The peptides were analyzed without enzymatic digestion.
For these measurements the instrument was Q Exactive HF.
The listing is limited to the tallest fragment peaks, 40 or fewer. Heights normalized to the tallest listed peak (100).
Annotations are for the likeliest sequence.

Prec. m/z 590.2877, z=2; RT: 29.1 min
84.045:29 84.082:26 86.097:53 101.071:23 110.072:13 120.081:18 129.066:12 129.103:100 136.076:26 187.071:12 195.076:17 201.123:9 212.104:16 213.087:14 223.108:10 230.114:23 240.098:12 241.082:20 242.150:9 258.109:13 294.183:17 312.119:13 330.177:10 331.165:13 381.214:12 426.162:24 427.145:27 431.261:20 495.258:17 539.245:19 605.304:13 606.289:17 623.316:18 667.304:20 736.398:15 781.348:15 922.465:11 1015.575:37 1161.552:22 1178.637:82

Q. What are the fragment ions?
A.
mz,ion
294.18,y2
381.21,y3
495.26,y4
623.32,y5
736.40,y6
922.47,y8
258.11,b2
605.30,y5-H2O
606.29,y5-NH3
240.10,b2-H2O
241.08,b2-NH3
312.12,b3-NH3
426.16,b4-H2O
427.15,b4-NH3
539.25,b5-H2O
667.30,b6-H2O
781.35,b7-H2O
101.07,a1
230.11,a2
187.07,internal-AD
242.15,internal-IQ
330.18,internal-NSK
84.05,immonium E-H2O
84.08,immonium K-NH3
86.10,immonium L/I
120.08,immonium F

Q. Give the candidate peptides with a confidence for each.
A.
- QEADIQNSKF, 99%